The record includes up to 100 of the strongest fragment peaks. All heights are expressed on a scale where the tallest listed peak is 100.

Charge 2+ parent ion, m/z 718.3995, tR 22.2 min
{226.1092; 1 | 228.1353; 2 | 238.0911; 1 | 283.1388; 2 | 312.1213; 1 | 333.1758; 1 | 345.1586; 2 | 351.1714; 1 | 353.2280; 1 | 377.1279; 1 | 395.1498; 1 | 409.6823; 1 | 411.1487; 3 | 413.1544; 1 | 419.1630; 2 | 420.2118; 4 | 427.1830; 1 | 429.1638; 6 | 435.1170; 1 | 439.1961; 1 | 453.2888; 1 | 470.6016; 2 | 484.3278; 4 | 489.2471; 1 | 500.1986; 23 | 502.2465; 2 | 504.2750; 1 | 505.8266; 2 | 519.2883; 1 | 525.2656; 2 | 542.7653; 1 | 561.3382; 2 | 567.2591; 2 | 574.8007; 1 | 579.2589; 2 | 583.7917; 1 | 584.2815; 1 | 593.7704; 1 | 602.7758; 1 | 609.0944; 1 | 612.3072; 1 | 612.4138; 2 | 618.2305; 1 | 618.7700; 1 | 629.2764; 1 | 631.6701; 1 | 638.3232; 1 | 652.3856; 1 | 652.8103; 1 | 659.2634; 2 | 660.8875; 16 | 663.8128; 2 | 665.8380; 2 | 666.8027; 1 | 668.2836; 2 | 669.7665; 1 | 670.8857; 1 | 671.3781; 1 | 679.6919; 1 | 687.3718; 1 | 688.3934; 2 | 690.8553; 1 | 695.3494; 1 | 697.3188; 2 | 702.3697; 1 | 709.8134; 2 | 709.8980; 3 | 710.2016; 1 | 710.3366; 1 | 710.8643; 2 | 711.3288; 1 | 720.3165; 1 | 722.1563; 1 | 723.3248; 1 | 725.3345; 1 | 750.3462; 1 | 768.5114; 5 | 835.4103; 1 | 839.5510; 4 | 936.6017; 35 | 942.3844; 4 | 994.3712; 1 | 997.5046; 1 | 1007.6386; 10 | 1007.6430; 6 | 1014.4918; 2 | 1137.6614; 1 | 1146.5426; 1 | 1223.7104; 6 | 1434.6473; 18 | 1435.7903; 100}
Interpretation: DPSEAPAGVKPVIR - high
Molecular formula: C63H106N18O20 | Theoretical neutral mass: 1434.7831 Da | Intensity explained: 65% | Bonds covered: 10 of 13 | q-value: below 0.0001 | From protein: Glutamate--tRNA ligase 2 (gltX2, Q57CZ2) | Precursor neutral mass: 1434.784 Da
Fragment annotation:
- 228.1353: int. AGV
- 411.1487: b4-H2O
- 429.1638: b4
- 484.3278: y4
- 500.1986: b5
- 525.2656: b11 2+
- 574.8007: b12 2+
- 612.4138: y5
- 660.8875: y13 2+
- 668.2836: b7
- 709.8980: precursor-NH3 2+
- 768.5114: y7
- 839.5510: y8
- 936.6017: y9
- 1007.6386: y10
- 1223.7104: y12
- 1435.7903: precursor

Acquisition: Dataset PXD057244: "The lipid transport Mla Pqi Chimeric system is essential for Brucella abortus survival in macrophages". The material is from Brucella abortus. enzyme=trypsin. Acquisition instrument: timsTOF Pro.